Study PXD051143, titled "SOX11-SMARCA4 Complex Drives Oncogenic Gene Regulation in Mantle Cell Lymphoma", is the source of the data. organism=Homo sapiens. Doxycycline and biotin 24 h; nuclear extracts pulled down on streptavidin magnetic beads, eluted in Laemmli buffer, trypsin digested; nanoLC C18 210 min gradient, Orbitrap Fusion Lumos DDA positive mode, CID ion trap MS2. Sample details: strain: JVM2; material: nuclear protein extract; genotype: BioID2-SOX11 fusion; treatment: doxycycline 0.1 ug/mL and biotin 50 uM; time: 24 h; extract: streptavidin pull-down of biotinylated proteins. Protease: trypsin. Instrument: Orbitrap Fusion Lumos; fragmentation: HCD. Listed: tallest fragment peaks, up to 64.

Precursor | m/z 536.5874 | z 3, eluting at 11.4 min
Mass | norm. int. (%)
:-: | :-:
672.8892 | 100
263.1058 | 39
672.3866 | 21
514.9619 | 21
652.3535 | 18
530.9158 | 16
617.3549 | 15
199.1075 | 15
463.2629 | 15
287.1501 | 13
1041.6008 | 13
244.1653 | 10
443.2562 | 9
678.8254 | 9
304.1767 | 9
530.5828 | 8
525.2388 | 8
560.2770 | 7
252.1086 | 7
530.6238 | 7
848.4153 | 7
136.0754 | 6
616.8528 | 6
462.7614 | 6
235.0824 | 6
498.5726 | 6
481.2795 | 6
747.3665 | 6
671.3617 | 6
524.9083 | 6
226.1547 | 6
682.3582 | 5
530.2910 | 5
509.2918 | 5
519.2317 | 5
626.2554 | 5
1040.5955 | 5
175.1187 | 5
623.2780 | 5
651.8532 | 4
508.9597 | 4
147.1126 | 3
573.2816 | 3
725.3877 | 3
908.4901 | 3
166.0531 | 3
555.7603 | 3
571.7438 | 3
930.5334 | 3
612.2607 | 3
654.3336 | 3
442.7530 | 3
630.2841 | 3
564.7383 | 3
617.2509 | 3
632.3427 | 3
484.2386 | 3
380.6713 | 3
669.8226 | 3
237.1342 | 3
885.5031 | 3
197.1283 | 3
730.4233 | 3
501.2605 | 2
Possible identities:
1) NHLEEHTDTC[Propionamide]LPK: leaning
Ions assigned: y1+ = 147.1126, y2-H2O+ = 226.1547, b2-NH3+ = 235.0824, y2+ = 244.1653, b2+ = 252.1086, b6++ = 380.6713, y8-H2O++ = 484.2386, y12+++ = 498.5726, p-H2O+++ = 530.5828, p-NH3+++ = 530.9158, b10-H2O++ = 617.2509, b5+ = 623.2780, b10++ = 626.2554, y5+ = 632.3427, y11-H2O++ = 669.8226, y11++ = 678.8254, y6+ = 747.3665, y7+ = 848.4153